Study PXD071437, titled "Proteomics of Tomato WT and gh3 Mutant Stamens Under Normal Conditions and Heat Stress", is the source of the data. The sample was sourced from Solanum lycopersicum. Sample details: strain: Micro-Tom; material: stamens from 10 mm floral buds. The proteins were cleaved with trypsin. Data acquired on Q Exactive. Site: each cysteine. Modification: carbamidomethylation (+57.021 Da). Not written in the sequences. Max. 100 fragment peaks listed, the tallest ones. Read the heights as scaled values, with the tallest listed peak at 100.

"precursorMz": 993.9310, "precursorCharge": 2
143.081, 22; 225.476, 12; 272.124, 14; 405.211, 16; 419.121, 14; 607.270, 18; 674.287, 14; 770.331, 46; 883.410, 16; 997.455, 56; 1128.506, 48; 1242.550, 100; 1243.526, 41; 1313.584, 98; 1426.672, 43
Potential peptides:
  AAEECLANMNLYSDETR	0.99
Mods: only the fixed ones
Chemical formula: C80H127N23O32S2
Bonds covered: 11 of 16
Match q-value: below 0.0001
Source protein: leucine--tRNA ligase (LOC101260692, A0A3Q7EZK3)
Precursor neutral mass: 1985.847 Da
Annotation: y3 +ETR = 405.21; y5 +SD = 607.27; y6 +Y = 770.33; y7 +L = 883.41; y8 +N = 997.46; y9 +M = 1128.51; y10 +N = 1242.55; y11 +A = 1313.58; y12 +L = 1426.67; b2 +AA = 143.08; b3 +E = 272.12; b6 +ECL = 674.29